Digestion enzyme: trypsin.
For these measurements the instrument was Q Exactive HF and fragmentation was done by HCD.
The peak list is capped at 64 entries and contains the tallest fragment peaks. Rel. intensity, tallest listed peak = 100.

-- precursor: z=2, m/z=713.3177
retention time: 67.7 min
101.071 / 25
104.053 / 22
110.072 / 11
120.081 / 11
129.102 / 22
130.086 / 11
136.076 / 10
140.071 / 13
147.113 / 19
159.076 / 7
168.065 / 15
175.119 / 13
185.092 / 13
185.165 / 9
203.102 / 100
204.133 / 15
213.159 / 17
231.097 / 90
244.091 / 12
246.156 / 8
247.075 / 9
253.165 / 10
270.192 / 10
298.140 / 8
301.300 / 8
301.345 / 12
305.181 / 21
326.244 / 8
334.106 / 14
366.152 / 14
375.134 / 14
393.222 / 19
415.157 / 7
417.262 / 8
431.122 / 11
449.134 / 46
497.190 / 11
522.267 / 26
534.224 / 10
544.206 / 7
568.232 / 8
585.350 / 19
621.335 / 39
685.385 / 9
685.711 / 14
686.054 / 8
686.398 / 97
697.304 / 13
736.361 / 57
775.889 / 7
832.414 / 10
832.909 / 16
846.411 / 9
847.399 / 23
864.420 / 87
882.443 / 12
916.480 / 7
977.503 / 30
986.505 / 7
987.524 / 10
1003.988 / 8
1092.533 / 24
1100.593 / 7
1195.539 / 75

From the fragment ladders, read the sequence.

Converting the precursor at m/z 713.3177 (2+) to neutral mass gives 1424.621 Da.

Stepping through the y ions from the C-terminus, beginning from water plus a proton (19.018):
y1 175.119: +156.101 = R
y2 246.156: +71.037 = A
y3 393.222: +147.066 = F
y4 522.267: +129.045 = E
y5 621.335: +99.068 = V
y6 736.361: +115.026 = D
y7 864.420: +128.059 = Q
y8 977.503: +113.083 = L/I
y9 1092.533: +115.030 = D
y10 1195.539: +103.006 = C
Last y ion to whole peptide (MH+): 230.09 = tentatively E + T, or M + V, order unknown

The b series goes from the N-terminus, and its starting value is a proton (1.007):
b2 231.097: +230.090 = tentatively E + T, or M + V, order unknown
b3 334.106: +103.009 = C
b4 449.134: +115.028 = D

That gives (230.090 Da)CDLQDVEFAR; these steps do not settle the rest. L is written for L/I.

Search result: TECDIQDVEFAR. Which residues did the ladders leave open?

- TE: calculated 230.090, observed 230.090
Total: 1424.624 Da calculated, 1424.621 Da from the precursor.

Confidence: secure, 99%
Peak labels:
- 175.119: y1+
- 246.156: y2+
- 393.222: y3+
- 522.267: y4+
- 621.335: y5+
- 736.361: y6+
- 864.420: y7+
- 977.503: y8+
- 1092.533: y9+
- 1195.539: y10+
- 231.097: b2+
- 334.106: b3+
- 449.134: b4+
- 846.411: y7-H2O+
- 847.399: y7-NH3+
- 431.122: b4-H2O+
- 544.206: b5-H2O+
- 203.102: a2+
- 244.091: internal-QD
- 101.071: immonium Q
- 120.081: immonium F